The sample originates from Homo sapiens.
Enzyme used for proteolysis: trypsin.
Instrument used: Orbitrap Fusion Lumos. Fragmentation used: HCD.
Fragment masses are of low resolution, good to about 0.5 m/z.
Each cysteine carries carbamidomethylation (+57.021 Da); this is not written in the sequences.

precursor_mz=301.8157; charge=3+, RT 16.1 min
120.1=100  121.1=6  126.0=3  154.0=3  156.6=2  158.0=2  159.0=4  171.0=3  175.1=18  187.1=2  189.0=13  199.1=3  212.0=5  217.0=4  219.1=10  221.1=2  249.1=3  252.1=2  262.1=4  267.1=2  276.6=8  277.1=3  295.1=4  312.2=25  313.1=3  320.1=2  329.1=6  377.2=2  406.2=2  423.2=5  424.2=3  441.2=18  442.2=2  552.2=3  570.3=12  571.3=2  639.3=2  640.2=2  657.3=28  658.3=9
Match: FVSEEHR
Assignment confidence: very strong, 99%
Also possible: -
Mods: none | Elemental formula: C39H58N12O13 | Theoretical neutral mass: 902.4246 Da | Matched intensity: 76% | Cleavages seen: 5 of 6 | Measured neutral mass: 902.425 Da | Residues whose order the peaks leave open: F1-V2
Ions assigned: 120.1 [immonium F] | 156.6 [y_2++] | 175.1 [y_1] | 219.1 [a_2] | 221.1 [y_3++] | 295.1 [y_2-NH3] | 312.2 [y_2] | 329.1 [y_5++] | 423.2 [y_3-H2O] | 441.2 [y_3] | 442.2 [y_3 isotope] | 552.2 [y_4-H2O] | 570.3 [y_4] | 571.3 [y_4 isotope] | 639.3 [y_5-H2O] | 640.2 [y_5-NH3] | 657.3 [y_5] | 658.3 [y_5 isotope]